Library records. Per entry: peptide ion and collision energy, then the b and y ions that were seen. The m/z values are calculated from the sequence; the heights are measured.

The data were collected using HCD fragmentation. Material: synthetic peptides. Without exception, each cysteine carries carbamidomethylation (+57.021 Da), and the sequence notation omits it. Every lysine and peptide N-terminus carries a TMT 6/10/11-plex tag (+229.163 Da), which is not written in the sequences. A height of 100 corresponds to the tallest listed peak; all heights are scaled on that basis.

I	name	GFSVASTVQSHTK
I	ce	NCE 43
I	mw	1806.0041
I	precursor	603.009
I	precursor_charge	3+
287.192=8 = b1
307.695=11 = y3²⁺
351.211=5 = y4²⁺
376.276=64 = y1
434.260=18 = b2
477.323=100 = y2
521.292=63 = b3
594.333=2 = y9²⁺
614.382=31 = y3
620.361=86 = b4
691.398=55 = b5
701.414=33 = y4
778.430=38 = b6
829.473=7 = y5
879.477=28 = b7
928.541=3 = y6
978.546=6 = b8
1106.604=4 = b9

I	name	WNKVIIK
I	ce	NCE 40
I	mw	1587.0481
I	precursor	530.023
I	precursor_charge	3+
376.276=100 = y1
416.250=32 = b1
444.279=62 = b3²⁺
489.360=92 = y2
493.813=86 = b4²⁺
550.355=78 = b5²⁺
586.910=57 = y6²⁺
602.444=76 = y3
606.897=27 = b6²⁺
701.512=38 = y4
887.550=8 = b3
986.619=11 = b4
1099.703=8 = b5

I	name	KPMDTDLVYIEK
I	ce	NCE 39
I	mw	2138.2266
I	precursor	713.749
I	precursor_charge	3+
294.218=6 = b1²⁺
376.276=22 = y1
408.264=2 = b3²⁺
465.778=27 = b4²⁺
505.318=27 = y2
516.302=2 = b5²⁺
573.815=100 = b6²⁺
587.428=12 = b1
618.402=19 = y3
630.357=37 = b7²⁺
679.891=23 = b8²⁺
761.423=5 = b9²⁺
781.466=27 = y4
880.534=6 = y5
930.548=2 = b4
993.618=3 = y6
1146.623=5 = b6
1209.693=2 = y8
1259.707=2 = b7
1358.775=1 = b8
1552.813=1 = y11

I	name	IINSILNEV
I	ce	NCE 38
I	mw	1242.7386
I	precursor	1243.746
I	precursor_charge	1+
343.254=96 = b1
456.338=50 = b2
570.381=68 = b3
657.413=100 = b4
770.497=35 = b5
883.581=16 = b6
997.624=8 = b7
1126.667=2 = b8

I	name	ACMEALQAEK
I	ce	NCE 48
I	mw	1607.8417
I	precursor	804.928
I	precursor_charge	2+
301.207=66 = b1
376.276=43 = y1
461.238=78 = b2
505.318=14 = y2
576.355=19 = y3
592.278=36 = b3
704.414=8 = y4
721.321=100 = b4
792.358=57 = b5
817.498=5 = y5
905.442=17 = b6
1033.501=9 = b7

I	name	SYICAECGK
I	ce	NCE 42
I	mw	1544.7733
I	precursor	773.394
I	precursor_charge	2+
317.202=95 = b1
376.276=41 = y1
433.297=33 = y2
480.266=100 = b2
593.328=72 = y3
722.370=19 = y4
753.380=33 = b4
793.408=19 = y5
824.417=15 = b5
953.438=39 = y6
1066.522=7 = y7
1113.491=4 = b7
1229.586=4 = y8

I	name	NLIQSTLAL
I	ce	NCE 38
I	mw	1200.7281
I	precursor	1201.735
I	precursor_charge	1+
316.223=11 = y3
344.213=81 = b1
457.297=100 = b2
570.381=55 = b3
698.440=34 = b4
785.472=18 = b5
858.529=8 = y8
886.520=12 = b6
999.604=4 = b7
1070.641=2 = b8

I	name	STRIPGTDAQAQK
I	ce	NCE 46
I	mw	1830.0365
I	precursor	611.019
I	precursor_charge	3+
287.679=61 = b3²⁺
317.202=19 = b1
344.221=3 = b4²⁺
376.276=81 = y1
418.250=26 = b2
421.258=4 = b6²⁺
471.782=3 = b7²⁺
504.334=44 = y2
529.296=100 = b8²⁺
564.814=9 = b9²⁺
572.812=3 = y9²⁺
574.351=31 = b3
575.371=60 = y3
628.843=27 = b10²⁺
629.354=19 = y10²⁺
664.362=4 = b11²⁺
687.435=9 = b4
703.430=13 = y4
774.467=23 = y5
889.494=6 = y6
942.557=3 = b7
1047.563=3 = y8
1057.584=46 = b8
1128.621=10 = b9
1144.616=13 = y9
1256.680=6 = b10
1257.700=6 = y10

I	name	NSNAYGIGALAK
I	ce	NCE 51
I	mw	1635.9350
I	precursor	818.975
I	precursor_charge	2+
344.213=95 = b1
376.276=44 = y1
431.245=64 = b2
447.313=23 = y2
545.288=100 = b3
560.397=5 = y3
616.325=46 = b4
688.456=4 = y5
779.389=16 = b5
836.410=25 = b6
949.494=4 = b7
1006.516=3 = b8

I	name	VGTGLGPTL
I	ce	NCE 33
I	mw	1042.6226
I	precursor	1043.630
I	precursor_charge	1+
233.150=2 = y2
329.239=45 = b1
330.202=20 = y3
386.260=25 = b2
387.224=13 = y4
487.308=37 = b3
500.308=7 = y5
544.329=78 = b4
557.329=4 = y6
657.413=100 = b5
658.377=3 = y7
714.435=80 = b6
715.398=9 = y8
811.488=4 = b7
912.535=22 = b8

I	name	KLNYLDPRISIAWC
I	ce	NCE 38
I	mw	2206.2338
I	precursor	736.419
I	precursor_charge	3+
179.048=16 = y1
294.218=5 = b1²⁺
350.760=4 = b2²⁺
365.128=5 = y2
407.781=15 = b3²⁺
489.313=9 = b4²⁺
545.855=7 = b5²⁺
587.428=3 = b1
603.368=100 = b6²⁺
700.512=1 = b2
814.555=2 = b3
830.003=1 = b10²⁺
886.545=2 = b11²⁺
922.064=4 = b12²⁺
977.618=2 = b4
1002.519=57 = y8
1090.703=1 = b5
1117.546=1 = y9
1205.729=17 = b6

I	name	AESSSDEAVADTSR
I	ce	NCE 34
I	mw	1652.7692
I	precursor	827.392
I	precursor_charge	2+
175.119=24 = y1
262.151=7 = y2
301.207=22 = b1
363.199=100 = y3
430.250=29 = b2
478.226=7 = y4
517.282=12 = b3
549.263=8 = y5
604.314=9 = b4
648.331=4 = y6
691.346=7 = b5
719.368=19 = y7
806.373=55 = b6
848.411=44 = y8
935.416=25 = b7
963.438=5 = y9
1006.453=34 = b8
1050.470=6 = y10
1105.521=19 = b9
1137.502=8 = y11
1176.558=8 = b10
1224.534=16 = y12
1291.585=29 = b11
1353.576=10 = y13
1392.633=2 = b12

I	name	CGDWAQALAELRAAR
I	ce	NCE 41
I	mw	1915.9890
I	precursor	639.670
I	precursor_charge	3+
175.119=69 = y1
237.151=3 = y4²⁺
246.156=7 = y2
293.693=50 = y5²⁺
317.193=22 = y3
358.214=3 = y6²⁺
390.201=15 = b1
393.733=7 = y7²⁺
447.222=7 = b2
450.275=6 = y8²⁺
473.294=2 = y4
485.793=6 = y9²⁺
549.823=5 = y10²⁺
562.249=100 = b3
585.341=7 = y11²⁺
586.378=8 = y5
678.381=32 = y12²⁺
715.421=3 = y6
735.894=2 = y13²⁺
748.329=44 = b4
764.405=6 = y14²⁺
786.458=6 = y7
800.909=4 = b12²⁺
819.366=33 = b5
871.946=6 = b14²⁺
899.542=4 = y8
947.424=12 = b6
970.579=4 = y9
1018.461=9 = b7
1098.638=2 = y10
1131.545=1 = b8
1169.675=1 = y11

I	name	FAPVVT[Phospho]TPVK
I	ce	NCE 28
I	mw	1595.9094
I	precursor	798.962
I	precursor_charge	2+
376.276=29 = y1
377.239=37 = b1
448.276=100 = b2
545.328=3 = b3
572.397=61 = y3
575.328=6 = y8²⁺
610.846=4 = y9²⁺
644.397=18 = b4
673.445=62 = y4
743.465=24 = b5
854.459=3 = y5
1149.648=18 = y8
1220.685=5 = y9
1221.648=5 = b9